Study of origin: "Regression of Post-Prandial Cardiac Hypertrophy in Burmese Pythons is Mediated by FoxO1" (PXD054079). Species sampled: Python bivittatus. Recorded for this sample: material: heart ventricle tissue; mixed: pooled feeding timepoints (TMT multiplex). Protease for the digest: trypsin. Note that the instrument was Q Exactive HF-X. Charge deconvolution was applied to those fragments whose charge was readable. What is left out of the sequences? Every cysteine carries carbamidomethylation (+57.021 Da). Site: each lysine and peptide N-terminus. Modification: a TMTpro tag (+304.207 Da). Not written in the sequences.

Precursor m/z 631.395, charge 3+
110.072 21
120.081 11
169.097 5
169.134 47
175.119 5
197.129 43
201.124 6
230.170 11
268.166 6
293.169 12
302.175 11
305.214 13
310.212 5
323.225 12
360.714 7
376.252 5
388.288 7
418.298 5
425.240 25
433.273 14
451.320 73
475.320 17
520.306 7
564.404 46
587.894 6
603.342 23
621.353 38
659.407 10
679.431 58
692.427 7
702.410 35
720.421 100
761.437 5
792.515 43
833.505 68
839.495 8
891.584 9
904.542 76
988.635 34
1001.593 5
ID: QSTVLAPVIDLK, confident
Modified residues: only the fixed ones
Calculated mass: 1891.1639 Da
Bonds covered: 11 of 11
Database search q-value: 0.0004
Observed mass: 1891.163 Da
Annotation:
169.097,int AP
169.134,int PV-CO
197.129,int PV
201.124,int TV
268.166,int APV
305.214,whole tag
310.212,int PVI
425.240,int PVID
433.273,b1+
451.320,y1+
520.306,b2+
564.404,y2+
603.342,b3-H2O+
621.353,b3+
679.431,y3+
692.427,a4+
702.410,b4-H2O+
720.421,b4+
792.515,y4+
833.505,b5+
891.584,y5+
904.542,b6+
988.635,y6+
1001.593,b7+